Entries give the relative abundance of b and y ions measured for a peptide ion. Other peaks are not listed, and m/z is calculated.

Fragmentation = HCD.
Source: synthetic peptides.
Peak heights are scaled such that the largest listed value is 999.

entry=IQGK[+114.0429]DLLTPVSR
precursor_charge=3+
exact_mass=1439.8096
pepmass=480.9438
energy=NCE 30
mass/charge    Abundance      assignment
175.119        50             y_1+
229.640        290            y_4++
242.150        120            b_2+
262.151        60             y_2+
280.164        70             y_5++
299.171        10             b_3+
361.219        90             y_3+
385.214        20             b_6++
441.756        10             b_7++
458.272        999            y_4+
492.280        10             b_8++
541.309        30             b_4+
559.320        400            y_5+
600.341        10             y_10++
656.336        40             b_5+
672.404        110            y_6+
769.420        70             b_6+
785.488        30             y_7+
882.504        40             b_7+
900.515        40             y_8+

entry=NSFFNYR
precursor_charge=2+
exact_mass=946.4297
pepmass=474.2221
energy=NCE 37
mass/charge    Abundance      assignment
175.119        250            y_1+
202.082        140            b_2+
338.182        150            y_2+
349.151        50             b_3+
452.225        400            y_3+
599.294        999            y_4+
610.262        10             b_5+
746.362        440            y_5+
833.394        150            y_6+

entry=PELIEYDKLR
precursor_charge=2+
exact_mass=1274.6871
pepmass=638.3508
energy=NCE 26
mass/charge    Abundance      assignment
175.119        110            y_1+
227.103        929            b_2+
288.203        60             y_2+
340.187        869            b_3+
416.298        260            y_3+
453.271        230            b_4+
468.761        40             y_7++
525.303        509            y_8++
531.325        120            y_4+
582.313        160            b_5+
589.824        270            y_9++
694.388        430            y_5+
745.377        40             b_6+
823.431        999            y_6+
860.404        110            b_7+
936.515        709            y_7+
988.499        20             b_8+
1049.599       779            y_8+
1101.583       50             b_9+
1178.642       200            y_9+

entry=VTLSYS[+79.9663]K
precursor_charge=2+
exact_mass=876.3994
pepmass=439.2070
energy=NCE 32
mass/charge    Abundance      assignment
147.113        400            y_1+
201.123        999            b_2+
314.111        130            y_2+
564.207        230            y_4+
677.291        290            y_5+
778.338        270            y_6+

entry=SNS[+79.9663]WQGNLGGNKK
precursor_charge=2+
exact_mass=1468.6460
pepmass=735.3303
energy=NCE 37
mass/charge    Abundance      assignment
147.113        170            y_1+
202.082        290            b_2+
275.208        140            y_2+
369.081        90             b_3+
389.251        70             y_3+
446.272        160            y_4+
503.294        509            y_5+
551.294        50             y_10++
616.378        230            y_6+
730.421        160            y_7+
787.442        999            y_8+
915.501        280            y_9+
1101.580       120            y_10+